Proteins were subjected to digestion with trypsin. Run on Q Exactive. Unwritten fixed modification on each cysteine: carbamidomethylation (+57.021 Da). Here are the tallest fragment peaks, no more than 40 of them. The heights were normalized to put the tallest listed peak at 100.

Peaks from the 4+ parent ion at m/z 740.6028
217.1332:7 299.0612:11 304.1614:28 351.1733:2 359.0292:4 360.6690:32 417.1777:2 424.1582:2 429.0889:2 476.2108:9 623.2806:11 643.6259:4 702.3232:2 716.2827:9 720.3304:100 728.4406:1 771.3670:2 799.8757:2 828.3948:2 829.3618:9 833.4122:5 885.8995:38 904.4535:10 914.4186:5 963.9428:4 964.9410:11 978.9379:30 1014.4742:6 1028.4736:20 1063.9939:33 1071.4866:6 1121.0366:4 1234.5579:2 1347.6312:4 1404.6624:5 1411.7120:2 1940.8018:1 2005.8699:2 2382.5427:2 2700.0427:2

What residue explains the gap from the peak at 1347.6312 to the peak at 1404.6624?
The gap comes to 57.0312. The residue that fits is glycine (G), residue mass 57.0215.

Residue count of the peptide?
Peptide length = 26 residues.

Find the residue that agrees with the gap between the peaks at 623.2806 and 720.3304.
The match is proline (P): gap 97.0498, residue mass 97.0528.

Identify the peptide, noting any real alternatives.
DREAEDLLEYLGHGGDWVAIPFGDER
Estimated confidence: near certain, 99%

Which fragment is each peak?
  720.3304 y6
  885.8995 b16 2+
  1063.9939 b19 2+
  360.6690 y6 2+
  978.9379 b17 2+
  304.1614 y2
  1028.4736 b18 2+
  623.2806 y5
  904.4535 y8
  476.2108 y4
  716.2827 b6
  829.3618 b7
  1071.4866 b9
  833.4122 y7
  1404.6624 b12
  1347.6312 b11
  828.3948 b15 2+
  771.3670 b13 2+
  799.8757 b14 2+
  1234.5579 b10
  702.3232 y6-H2O
  417.1777 PFGD internal

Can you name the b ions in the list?
b6, b7, b9, b10, b11, b12, b13, b14, b15, b16, b17, b18 and b19.

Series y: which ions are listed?
y2, y4, y5, y6, y7 and y8.